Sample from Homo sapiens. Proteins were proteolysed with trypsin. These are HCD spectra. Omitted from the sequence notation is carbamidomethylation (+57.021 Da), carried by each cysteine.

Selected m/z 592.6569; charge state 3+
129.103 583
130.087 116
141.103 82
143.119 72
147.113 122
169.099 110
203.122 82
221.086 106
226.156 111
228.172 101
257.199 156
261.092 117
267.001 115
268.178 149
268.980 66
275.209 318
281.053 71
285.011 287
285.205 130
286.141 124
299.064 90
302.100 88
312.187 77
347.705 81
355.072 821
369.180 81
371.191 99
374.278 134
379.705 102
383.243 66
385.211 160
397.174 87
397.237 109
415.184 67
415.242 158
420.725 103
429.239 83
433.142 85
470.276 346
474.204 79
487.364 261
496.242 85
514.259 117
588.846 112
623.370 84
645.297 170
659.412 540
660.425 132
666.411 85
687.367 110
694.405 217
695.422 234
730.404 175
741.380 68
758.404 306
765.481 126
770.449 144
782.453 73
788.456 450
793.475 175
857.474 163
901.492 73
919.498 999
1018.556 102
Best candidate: KRPASM[+15.9949]AVMEGDLVKK
Confidence: 0.99
Formula: C75H134N22O23S2
Calculated monoisotopic mass: 1774.9434 Da
Mass error: +3.1 ppm
Share of listed intensity explained: 64%
Bond coverage: 10 of 15
Organism: Homo sapiens
Neutral mass: 1774.949 Da
Peak assignments: y1 at 147.113, y2 at 275.209, y3 at 374.278, y4 at 487.364, y6 at 659.412, y7 at 788.456, y8 at 919.498, y9 at 1018.556, b2 at 285.205, b6 at 687.367, b7 at 758.404, b7++ at 379.705, b8 at 857.474, b8++ at 429.239, y1-H2O at 129.103, y1-NH3 at 130.087, y2-H2O at 257.199, y7-H2O at 770.449, y8-H2O at 901.492, b2-NH3 at 268.178, b6-CH4SO at 623.370, b7-CH4SO at 694.405, b7-NH3 at 741.380, b7-NH3++ at 371.191, b8-CH4SO at 793.475, b8-NH3++ at 420.725, a7 at 730.404, internal PA-CO at 141.103, internal PA at 169.099, internal VK at 228.172, internal ME at 261.092, internal GDL at 286.141, internal EGD at 302.100, internal GDLV at 385.211, internal EGDL at 415.184, internal MEGD at 433.142, internal PASM[+15.9949]A at 474.204